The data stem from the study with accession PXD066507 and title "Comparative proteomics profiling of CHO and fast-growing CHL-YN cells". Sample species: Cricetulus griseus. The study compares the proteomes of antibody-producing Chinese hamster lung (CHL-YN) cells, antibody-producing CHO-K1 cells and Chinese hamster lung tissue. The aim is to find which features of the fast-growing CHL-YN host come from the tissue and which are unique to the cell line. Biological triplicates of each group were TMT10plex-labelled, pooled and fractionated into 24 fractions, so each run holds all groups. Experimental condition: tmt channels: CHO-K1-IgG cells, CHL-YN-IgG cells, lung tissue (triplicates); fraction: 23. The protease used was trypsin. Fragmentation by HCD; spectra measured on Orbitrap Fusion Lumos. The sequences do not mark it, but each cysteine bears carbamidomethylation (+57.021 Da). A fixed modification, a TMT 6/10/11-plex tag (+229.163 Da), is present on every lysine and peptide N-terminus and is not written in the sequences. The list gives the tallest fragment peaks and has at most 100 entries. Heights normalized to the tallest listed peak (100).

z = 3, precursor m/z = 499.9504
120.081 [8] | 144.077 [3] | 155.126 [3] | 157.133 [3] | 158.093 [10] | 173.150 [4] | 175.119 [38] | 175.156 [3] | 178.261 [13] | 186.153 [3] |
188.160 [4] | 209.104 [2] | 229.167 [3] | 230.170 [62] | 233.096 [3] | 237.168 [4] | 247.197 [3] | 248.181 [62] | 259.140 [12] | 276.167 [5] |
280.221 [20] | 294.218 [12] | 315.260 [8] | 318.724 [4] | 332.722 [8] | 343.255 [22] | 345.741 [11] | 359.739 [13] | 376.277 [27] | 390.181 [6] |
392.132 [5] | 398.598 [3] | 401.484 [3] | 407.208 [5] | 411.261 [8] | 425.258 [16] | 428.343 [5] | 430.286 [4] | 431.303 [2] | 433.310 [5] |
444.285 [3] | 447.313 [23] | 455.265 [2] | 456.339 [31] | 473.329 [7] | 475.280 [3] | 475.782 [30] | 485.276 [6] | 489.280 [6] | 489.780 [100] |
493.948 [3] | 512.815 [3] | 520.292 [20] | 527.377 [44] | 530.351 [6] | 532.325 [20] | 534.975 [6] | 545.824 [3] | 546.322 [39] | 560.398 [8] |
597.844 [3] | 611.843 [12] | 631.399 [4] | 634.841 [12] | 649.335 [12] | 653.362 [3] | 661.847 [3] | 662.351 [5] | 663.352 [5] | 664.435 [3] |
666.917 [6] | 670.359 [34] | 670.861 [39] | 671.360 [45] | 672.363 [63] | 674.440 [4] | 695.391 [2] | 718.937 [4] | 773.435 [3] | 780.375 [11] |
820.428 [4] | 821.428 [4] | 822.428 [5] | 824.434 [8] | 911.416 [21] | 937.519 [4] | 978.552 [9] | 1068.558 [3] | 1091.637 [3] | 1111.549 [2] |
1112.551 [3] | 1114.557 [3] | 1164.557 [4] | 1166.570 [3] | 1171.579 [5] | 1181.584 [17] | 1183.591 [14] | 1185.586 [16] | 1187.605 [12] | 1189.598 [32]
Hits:
- KMMEIMTR, probability 99%
Modified residues: only the fixed ones
Formula: C58[13C]8H118N14[15N]2O16S3
Precursor error: +0.7 ppm
Share of listed intensity explained: 34%
Peaks accounted for: 158.093 y1-NH3, 175.119 y1, 230.170 intact tag, 259.140 y2-NH3, 276.167 y2, 294.218 b1^2, 359.739 b2^2, 390.181 y3-NH3, 392.132 MME internal, 407.208 y3, 425.258 b3^2, 489.780 b4^2, 493.948 p-H2O^3, 520.292 y4, 546.322 b5^2, 611.843 b6^2, 649.335 y5, 653.362 b7-H2O^2, 780.375 y6, 911.416 y7, 978.552 b4, 1091.637 b5